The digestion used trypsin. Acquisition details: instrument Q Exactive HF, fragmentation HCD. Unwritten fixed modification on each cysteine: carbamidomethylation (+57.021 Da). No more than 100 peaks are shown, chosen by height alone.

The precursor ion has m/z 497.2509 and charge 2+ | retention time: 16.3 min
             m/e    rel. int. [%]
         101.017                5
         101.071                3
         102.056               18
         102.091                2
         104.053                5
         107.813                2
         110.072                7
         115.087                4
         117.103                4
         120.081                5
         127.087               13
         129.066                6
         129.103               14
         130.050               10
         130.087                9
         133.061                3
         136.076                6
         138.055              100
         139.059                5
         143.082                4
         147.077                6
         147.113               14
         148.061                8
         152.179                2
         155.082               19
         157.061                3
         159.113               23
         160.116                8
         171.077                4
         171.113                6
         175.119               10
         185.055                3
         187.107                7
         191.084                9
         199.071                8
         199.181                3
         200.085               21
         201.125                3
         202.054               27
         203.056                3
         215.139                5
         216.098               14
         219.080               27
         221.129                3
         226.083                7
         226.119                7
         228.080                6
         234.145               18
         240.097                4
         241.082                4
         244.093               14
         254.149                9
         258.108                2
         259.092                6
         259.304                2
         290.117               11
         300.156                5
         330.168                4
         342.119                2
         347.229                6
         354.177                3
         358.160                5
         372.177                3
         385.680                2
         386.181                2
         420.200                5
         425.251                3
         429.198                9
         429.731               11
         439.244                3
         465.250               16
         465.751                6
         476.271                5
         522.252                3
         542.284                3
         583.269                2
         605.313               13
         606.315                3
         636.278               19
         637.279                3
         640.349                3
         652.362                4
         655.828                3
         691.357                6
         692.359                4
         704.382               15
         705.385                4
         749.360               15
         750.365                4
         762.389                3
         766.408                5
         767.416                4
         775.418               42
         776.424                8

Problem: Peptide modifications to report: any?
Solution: Affirmative: oxidation on M2.

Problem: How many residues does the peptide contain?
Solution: 9 residues in total.

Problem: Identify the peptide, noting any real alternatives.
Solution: AM[+15.9949]AVEELSK, confident, 99%

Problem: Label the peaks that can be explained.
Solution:
* 102.056 = imm E
* 104.053 = imm M
* 129.103 = y1-H2O
* 130.087 = y1-NH3
* 147.113 = y1
* 155.082 = b2-CH4SO
* 191.084 = a2
* 219.080 = b2
* 226.119 = b3-CH4SO
* 234.145 = y2
* 290.117 = b3
* 300.156 = internal-AVE
* 330.168 = internal-ELS
* 347.229 = y3
* 358.160 = internal-VEE
* 372.177 = internal-EEL
* 429.198 = internal-AVEE
* 465.250 = precursor-CH4SO^2
* 465.751 = precursor-CH4SO^2 iso1
* 476.271 = y4
* 583.269 = b6-CH4SO
* 605.313 = y5
* 606.315 = y5 iso1
* 704.382 = y6
* 705.385 = y6 iso1
* 775.418 = y7
* 776.424 = y7 iso1

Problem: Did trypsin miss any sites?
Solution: Missed cleavages: none.

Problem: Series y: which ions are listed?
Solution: y1, y2, y3, y4, y5, y6 and y7.

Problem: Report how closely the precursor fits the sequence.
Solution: The error is +2.4 ppm, given a calculated m/z of 497.2497.